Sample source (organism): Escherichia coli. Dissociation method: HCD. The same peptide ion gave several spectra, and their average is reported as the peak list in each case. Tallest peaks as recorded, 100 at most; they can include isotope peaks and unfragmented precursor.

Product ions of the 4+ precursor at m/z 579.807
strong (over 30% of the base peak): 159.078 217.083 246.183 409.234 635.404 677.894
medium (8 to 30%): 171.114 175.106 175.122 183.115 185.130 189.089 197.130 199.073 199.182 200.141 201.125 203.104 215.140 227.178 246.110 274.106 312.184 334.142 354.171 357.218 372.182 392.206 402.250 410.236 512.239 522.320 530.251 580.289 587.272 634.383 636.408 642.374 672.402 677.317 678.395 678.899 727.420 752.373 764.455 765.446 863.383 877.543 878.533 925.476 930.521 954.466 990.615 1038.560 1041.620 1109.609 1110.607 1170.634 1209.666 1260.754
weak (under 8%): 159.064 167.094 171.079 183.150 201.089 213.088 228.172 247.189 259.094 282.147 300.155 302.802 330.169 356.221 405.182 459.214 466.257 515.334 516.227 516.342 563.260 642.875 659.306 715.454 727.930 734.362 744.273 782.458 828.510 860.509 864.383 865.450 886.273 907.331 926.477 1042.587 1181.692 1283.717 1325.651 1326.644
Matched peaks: a2 (189.089) | b2-H2O (199.073) | b2 (217.083) | y2-H2O (228.172) | y2 (246.183) | y2 M+1 (247.189) | b3 (330.169) | internal ELE-H2O (354.171) | y3-H2O (357.218) | internal ELE (372.182) | internal AFE[Carbamidomethyl] (405.182) | b4 (459.214) | b5-H2O (512.239) | b5 (530.251) | y11++ (642.374) | y11++ M+1 (642.875) | b6-H2O (659.306) | y6 (672.402) | b6 (677.317) | y12++ (677.894) | y12++ M+1 (678.395) | y12++ M+2 (678.899) | y13++ (727.420) | y13++ M+1 (727.930) | y7 (828.510) | b7 (863.383) | b7 M+1 (864.383) | y9 (1041.620) | y10 (1170.634) | y11 (1283.717)
Peptide candidates:
* SELEAFE[Carbamidomethyl]VALENVRPTVEVK - 98%
Matched intensity: 31%; From protein: Small ribosomal subunit protein uS7 (rpsG, P02359); Taxon: Escherichia coli; Order not fixed by the main ion series: S1-E2, N12-V13, P15-E18, V19-K20